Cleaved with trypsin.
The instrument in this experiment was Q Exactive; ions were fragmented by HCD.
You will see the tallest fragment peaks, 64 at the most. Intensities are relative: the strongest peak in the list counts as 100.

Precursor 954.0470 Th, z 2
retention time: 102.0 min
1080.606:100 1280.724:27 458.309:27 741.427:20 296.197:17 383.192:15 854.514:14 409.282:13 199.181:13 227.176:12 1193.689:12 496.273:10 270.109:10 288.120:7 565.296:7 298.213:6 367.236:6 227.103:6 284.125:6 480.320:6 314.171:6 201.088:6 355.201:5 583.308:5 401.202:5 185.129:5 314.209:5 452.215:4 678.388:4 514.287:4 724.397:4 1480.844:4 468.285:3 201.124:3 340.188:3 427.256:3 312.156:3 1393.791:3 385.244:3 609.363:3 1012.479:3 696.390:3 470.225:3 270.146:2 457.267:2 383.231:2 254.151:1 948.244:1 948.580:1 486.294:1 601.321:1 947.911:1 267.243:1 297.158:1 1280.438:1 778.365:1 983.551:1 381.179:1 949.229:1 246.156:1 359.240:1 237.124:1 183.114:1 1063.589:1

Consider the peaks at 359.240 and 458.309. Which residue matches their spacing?
For a gap of 99.069, the match is valine (V), with residue mass 99.068.

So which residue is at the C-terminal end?
Arginine, symbol R.

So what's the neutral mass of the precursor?
With 1.00728 as the proton mass, (m/z − 1.00728) × 2 = 1906.079 Da.

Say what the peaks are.
246.156 [y2 +AR]; 359.240 [y3 +L]; 458.309 [y4 +V]; 741.427 [y7 +PAD]; 854.514 [y8 +I]; 983.551 [y9 +E]; 1080.606 [y10 +P]; 1193.689 [y11 +L]; 1280.724 [y12 +S]; 1480.844 [y14 +SI]; 227.176 [b2 +II]; 298.213 [b3 +A]; 427.256 [b4 +E]; 514.287 [b5 +S]; 724.397 [y7-NH3]; 1063.589 [y10-NH3]; 496.273 [b5-H2O]; 609.363 [b6-H2O]; 696.390 [b7-H2O]; 199.181 [a2]; 486.294 [a5]; 183.114 [SI-H2O internal]; 185.129 [IA internal]; 201.088 [AE internal]; 201.124 [SI internal]; 227.103 [PE internal]; 270.109 [AES-H2O internal]; 284.125 [PAD internal]; 288.120 [AES internal]; 296.197 [ISL-H2O internal]; 314.171 [IAE internal]; 314.209 [ISL internal]; 340.188 [LPE internal]; 383.192 [PADV internal]; 401.202 [IAES internal]

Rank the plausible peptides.
* IIAESISLPEIPADVLAR	0.99

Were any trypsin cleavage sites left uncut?
Count: 0.